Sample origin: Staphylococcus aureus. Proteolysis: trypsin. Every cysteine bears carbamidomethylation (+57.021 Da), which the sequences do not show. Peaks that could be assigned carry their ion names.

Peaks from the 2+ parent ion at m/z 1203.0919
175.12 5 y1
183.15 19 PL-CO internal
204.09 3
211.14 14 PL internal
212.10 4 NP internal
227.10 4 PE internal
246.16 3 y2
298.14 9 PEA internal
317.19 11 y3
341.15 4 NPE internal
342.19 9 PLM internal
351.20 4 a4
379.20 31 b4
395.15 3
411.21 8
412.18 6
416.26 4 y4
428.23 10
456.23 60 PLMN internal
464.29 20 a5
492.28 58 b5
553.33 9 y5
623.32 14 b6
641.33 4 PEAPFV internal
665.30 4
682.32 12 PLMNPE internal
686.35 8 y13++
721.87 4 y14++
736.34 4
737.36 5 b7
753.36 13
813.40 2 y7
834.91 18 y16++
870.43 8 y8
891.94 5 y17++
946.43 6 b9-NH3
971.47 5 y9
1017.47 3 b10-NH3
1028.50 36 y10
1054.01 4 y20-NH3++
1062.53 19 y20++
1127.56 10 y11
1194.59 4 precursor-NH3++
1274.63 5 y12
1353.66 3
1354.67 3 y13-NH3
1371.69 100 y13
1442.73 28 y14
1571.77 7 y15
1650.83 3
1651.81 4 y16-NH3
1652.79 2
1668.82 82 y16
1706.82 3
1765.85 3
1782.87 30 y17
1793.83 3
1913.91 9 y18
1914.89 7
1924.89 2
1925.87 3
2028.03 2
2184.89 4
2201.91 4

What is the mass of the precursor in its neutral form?
In daltons, 2404.169, from (m/z − 1.00728) × 2.

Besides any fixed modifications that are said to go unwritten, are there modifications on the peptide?
Yes, report cyclisation to pyroglutamate on the N-terminus.

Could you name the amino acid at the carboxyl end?
Arginine, i.e. R.

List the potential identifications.
[Gln->pyro-Glu]-QAVPLMNPEAPFVGTGMEHVAAR
Assignment confidence: confident, 99%

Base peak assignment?
The annotation at m/z 1371.69 is y13, which stands for the last 13 residues (PFVGTGMEHVAAR), charge 1+.

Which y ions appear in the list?
y1, y2, y3, y4, y5, y7, y8, y9, y10, y11, y12, y13, y14, y15, y16, y17, y18 and y20.